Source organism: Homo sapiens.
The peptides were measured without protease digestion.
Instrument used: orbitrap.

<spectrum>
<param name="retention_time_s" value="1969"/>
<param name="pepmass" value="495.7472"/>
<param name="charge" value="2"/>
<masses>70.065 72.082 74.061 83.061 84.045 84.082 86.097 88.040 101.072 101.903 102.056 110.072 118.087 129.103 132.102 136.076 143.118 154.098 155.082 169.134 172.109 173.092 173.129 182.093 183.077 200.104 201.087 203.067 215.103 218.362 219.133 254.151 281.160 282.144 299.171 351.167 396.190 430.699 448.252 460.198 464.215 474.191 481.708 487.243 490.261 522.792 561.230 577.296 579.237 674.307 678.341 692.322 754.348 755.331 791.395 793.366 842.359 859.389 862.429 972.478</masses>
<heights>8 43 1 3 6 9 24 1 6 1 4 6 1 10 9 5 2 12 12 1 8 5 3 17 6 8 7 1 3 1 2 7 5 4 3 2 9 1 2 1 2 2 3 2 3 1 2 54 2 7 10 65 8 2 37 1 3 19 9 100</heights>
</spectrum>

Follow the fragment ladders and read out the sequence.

The precursor is at m/z 495.7472, its charge is 2+, and its neutral mass is 989.480 Da.

Series: y; read from: C-terminus; start: water plus a proton (19.018):
y1 132.102: +113.084 = L/I
y2 219.133: +87.031 = S
y4 490.261: +271.128 = tentatively D + R, order unknown
y5 577.296: +87.035 = S
y6 692.322: +115.026 = D
y7 791.395: +99.073 = V
y8 862.429: +71.034 = A
The whole peptide (MH+) lies 128.06 above the last y ion, matching Q

We read the b series from the N-terminus, starting from a proton (1.007):
b2 200.104: +199.097 = tentatively A + Q, order unknown
b3 299.171: +99.067 = V
b? 859.389: +560.218 = unidentified residues
Final b -> MH+ less water: 113.09 = L/I

Partial sequence: QAVDS<gap 271.128>SL. L is written for L/I.

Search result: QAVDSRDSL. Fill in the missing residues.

271.128 Da is RD, whose residues add up to 271.128.
Peptide mass: 989.478 Da (calculated).

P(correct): 99%
Ions assigned: 72.082 [Imm-V] | 84.045 [Imm-Q-NH3] | 86.097 [Imm-L/I] | 88.040 [Imm-D] | 101.072 [a_1] | 132.102 [y_1] | 172.109 [a_2] | 182.093 [b_2-H2O] | 183.077 [b_2-NH3] | 200.104 [b_2] | 203.067 [internal DS] | 215.103 [internal VD] | 219.133 [y_2] | 281.160 [b_3-H2O] | 282.144 [b_3-NH3] | 299.171 [b_3] | 396.190 [b_4-H2O] | 490.261 [y_4] | 577.296 [y_5] | 674.307 [y_6-H2O] | 692.322 [y_6] | 754.348 [b_7-H2O] | 755.331 [b_7-NH3] | 791.395 [y_7] | 842.359 [b_8-NH3] | 859.389 [b_8] | 862.429 [y_8]